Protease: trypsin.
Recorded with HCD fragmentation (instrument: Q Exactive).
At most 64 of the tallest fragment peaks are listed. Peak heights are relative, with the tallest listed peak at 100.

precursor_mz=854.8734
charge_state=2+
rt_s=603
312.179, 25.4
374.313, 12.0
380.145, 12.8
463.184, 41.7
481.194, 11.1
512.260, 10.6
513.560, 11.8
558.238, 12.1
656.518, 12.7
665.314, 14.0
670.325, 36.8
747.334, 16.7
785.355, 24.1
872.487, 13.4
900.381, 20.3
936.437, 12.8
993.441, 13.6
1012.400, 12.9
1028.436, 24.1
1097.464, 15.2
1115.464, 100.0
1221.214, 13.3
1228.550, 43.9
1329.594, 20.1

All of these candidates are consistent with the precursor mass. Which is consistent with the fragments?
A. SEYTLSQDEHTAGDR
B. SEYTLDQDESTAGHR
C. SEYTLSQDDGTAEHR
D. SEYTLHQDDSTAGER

Final answer: C, SEYTLSQDDGTAEHR. The number of matched b and y ions is 10 for A, 8 for B, 13 for C and 7 for D.

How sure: 0.99
Matched peaks: y2 312.179 | y4 512.260 | y6 670.325 | y7 785.355 | y8 900.381 | y9 1028.436 | y10 1115.464 | y10++ 558.238 | y11 1228.550 | y12 1329.594 | y12++ 665.314 | b3 380.145 | b4 481.194 | y10-H2O 1097.464 | b4-H2O 463.184